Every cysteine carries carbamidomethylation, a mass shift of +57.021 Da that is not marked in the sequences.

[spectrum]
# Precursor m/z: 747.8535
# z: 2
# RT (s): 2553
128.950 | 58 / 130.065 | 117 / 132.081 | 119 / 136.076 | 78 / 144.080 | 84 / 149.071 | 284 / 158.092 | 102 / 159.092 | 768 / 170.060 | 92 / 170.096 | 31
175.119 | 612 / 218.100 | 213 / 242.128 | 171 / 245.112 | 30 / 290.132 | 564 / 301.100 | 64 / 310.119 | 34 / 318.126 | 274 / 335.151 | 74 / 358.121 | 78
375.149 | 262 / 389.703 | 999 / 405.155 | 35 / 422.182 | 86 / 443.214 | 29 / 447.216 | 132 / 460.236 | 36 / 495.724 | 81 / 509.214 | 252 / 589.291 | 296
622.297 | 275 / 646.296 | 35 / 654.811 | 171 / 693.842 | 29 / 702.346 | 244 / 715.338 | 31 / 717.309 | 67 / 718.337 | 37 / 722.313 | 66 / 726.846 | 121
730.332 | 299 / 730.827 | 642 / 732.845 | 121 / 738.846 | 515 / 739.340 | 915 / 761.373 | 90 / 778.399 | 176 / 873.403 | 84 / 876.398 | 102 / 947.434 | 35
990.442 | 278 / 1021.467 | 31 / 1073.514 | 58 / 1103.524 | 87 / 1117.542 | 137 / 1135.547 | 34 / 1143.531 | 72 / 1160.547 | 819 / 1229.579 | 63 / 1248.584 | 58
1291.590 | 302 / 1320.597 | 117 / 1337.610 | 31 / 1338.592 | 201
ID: WMGLNDRLSSCR 99%
Explained intensity: 69%
Bonds covered: 10 of 11
Source protein: Gamma-crystallin S (CRYGS, P22914)
Position in protein: 73-84
Precursor neutral mass: 1493.692 Da
Order not fixed by the main ion series: L4-N5
Marked peaks:
- y1, 175.119
- y2, 335.151
- y3, 422.182
- y4, 509.214
- y5, 622.297
- y6, 778.399
- y6(2+), 389.703
- y7(2+), 447.216
- y10(2+), 589.291
- y11(2+), 654.811
- b2, 318.126
- b3, 375.149
- b6, 717.309
- b7, 873.403
- b9, 1073.514
- b10, 1160.547
- y1-NH3, 158.092
- y3-NH3, 405.155
- y6-NH3, 761.373
- y7-NH3, 876.398
- y8-NH3, 990.442
- y8-NH3(2+), 495.724
- y9-NH3, 1103.524
- y11-NH3, 1291.590
- y11-NH3(2+), 646.296
- b10-NH3, 1143.531
- a2, 290.132
- parent-H2O(2+), 738.846
- parent-NH3(2+), 739.340
- W immonium, 159.092

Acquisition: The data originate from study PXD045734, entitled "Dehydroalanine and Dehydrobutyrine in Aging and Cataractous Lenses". This one is from Homo sapiens. Experimental condition: material: lens fiber cells; extract: urea-soluble fraction; lens region: inner nucleus. Digestion enzyme: trypsin. Setup: Q Exactive, HCD.